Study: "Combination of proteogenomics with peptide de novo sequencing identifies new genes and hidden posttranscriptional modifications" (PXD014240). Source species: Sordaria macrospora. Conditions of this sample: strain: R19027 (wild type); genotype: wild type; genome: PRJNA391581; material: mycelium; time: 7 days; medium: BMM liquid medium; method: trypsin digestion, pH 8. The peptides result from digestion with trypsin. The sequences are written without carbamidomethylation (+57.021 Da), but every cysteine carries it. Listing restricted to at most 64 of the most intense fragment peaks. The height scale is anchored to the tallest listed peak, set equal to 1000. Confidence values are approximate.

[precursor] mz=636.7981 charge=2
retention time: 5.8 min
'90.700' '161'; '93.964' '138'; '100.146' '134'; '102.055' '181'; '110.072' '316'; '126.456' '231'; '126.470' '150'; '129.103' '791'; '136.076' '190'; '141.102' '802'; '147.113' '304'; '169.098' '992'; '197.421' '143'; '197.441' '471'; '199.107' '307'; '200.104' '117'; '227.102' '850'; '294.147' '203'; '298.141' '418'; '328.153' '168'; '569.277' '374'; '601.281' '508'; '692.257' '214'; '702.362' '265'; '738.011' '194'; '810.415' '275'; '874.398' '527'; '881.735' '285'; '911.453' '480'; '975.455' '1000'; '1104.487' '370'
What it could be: {"APETGDASHLM[Oxidation]K": "99%"}
Theoretical neutral mass: 1271.5816 Da
Bond coverage: 7 of 11
Protein: Alcohol dehydrogenase-like N-terminal domain-containing protein (SMACR_05859, A0A8S8ZFX1)
Residues: 30-41
Measured neutral mass: 1271.582 Da
Order not fixed by the main ion series: G5-D6, A7-L10
Annotated peaks: 102.055 [immonium E] | 110.072 [immonium H] | 129.103 [y1-H2O] | 141.102 [a2] | 147.113 [y1] | 169.098 [b2] | 199.107 [int PE-CO] | 227.102 [int PE] | 294.147 [y2] | 298.141 [b3] | 328.153 [int PET] | 569.277 [y11-CH4SO^2] | 601.281 [y11^2] | 702.362 [y6] | 810.415 [y8-CH4SO] | 874.398 [y8] | 975.455 [y9] | 1104.487 [y10]